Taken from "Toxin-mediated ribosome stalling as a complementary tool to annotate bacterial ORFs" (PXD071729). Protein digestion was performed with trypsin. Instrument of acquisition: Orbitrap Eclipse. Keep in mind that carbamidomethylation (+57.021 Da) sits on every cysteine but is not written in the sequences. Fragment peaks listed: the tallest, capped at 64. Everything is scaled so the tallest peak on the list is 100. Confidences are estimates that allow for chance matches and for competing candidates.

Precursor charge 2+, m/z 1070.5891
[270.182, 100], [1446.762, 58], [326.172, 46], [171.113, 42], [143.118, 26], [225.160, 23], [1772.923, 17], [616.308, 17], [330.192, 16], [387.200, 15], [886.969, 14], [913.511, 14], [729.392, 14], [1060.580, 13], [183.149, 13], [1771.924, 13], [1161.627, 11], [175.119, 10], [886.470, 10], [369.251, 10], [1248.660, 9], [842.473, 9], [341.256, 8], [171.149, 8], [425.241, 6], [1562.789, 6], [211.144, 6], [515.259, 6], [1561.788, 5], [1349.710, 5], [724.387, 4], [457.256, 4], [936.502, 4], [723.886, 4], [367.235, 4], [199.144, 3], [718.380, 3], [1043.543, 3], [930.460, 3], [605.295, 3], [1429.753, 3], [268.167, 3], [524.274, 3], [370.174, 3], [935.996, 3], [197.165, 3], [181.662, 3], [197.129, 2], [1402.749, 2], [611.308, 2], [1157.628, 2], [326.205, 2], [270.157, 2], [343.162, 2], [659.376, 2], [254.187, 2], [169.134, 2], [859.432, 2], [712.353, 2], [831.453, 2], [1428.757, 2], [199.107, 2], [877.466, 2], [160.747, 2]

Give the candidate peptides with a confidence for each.
* AVVVPLDPTSTFALITQPDR	0.99

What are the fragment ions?
- 143.12: a2
- 169.13: internal-VP-CO
- 171.11: b2
- 171.15: internal-VV-CO
- 175.12: y1
- 183.15: internal-PL-CO
- 197.13: internal-VP
- 199.11: internal-PT
- 199.14: internal-VV
- 211.14: internal-PL
- 270.18: b3
- 326.17: internal-PLD
- 341.26: a4
- 369.25: b4
- 370.17: y3-NH3
- 387.20: y3
- 425.24: internal-VPLD
- 515.26: y4
- 524.27: internal-PLDPT
- 605.30: internal-PTSTFA
- 611.31: internal-PLDPTS
- 616.31: y5
- 723.89: y13^2
- 724.39: y13^2 isotope
- 729.39: y6
- 842.47: y7
- 877.47: y16-H2O^2
- 886.47: y16^2
- 886.97: y16^2 isotope
- 913.51: y8
- 936.00: y17^2
- 936.50: y17^2 isotope
- 1060.58: y9
- 1161.63: y10
- 1248.66: y11
- 1349.71: y12
- 1428.76: y13-H2O
- 1429.75: y13-H2O isotope
- 1446.76: y13
- 1561.79: y14
- 1562.79: y14 isotope
- 1771.92: y16
- 1772.92: y16 isotope